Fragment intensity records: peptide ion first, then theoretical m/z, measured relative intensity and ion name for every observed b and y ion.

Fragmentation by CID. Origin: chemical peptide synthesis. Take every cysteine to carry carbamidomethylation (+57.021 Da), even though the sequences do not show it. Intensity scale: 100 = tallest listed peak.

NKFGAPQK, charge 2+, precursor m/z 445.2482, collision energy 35
147.113 2 y1
243.145 18 b2
259.640 1 b5++
275.171 1 y2
308.166 1 b6++
324.179 1 y6++
372.195 22 b7++
372.224 22 y3
388.227 14 y7++
390.214 21 b3
443.261 1 y4
500.283 42 y5
518.272 9 b5
615.325 1 b6
647.351 100 y6
743.383 8 b7
775.446 1 y7

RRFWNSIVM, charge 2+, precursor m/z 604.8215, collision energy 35
249.127 15 y2
313.210 9 b2
323.682 2 b4++
362.211 1 y3
380.704 15 b5++
424.220 56 b6++
449.243 12 y4
460.278 4 b3
480.762 98 b7++
526.771 2 y8++
530.296 100 b8++
563.286 3 y5
646.357 2 b4
749.365 1 y6
760.400 2 b5
847.432 1 b6
896.433 2 y7
960.516 10 b7
1052.535 3 y8
1059.585 2 b8

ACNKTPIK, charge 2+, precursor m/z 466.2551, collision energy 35
147.113 5 y1
232.075 1 b2
237.610 1 b4++
260.197 4 y2
288.134 2 b5++
346.118 1 b3
357.250 2 y3
393.202 3 b7++
430.737 100 y7++
474.213 2 b4
575.261 2 b5
586.392 1 y5
672.313 8 b6
700.435 1 y6
785.397 11 b7

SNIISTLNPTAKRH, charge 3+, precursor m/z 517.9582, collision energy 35
156.077 1 y1
202.082 26 b2
256.159 1 y4++
312.178 1 y2
315.166 29 b3
355.209 3 y6++
412.230 11 y7++
428.250 18 b4
440.273 1 y3
468.772 13 y8++
519.296 1 y9++
562.812 83 y10++
612.358 1 y5
616.330 1 b6
619.354 100 y11++
675.896 30 y12++
698.899 1 b13++
709.410 2 y6
729.414 2 b7
732.918 1 y13++
823.453 1 y7
843.457 1 b8
1041.557 1 b10
1112.595 1 b11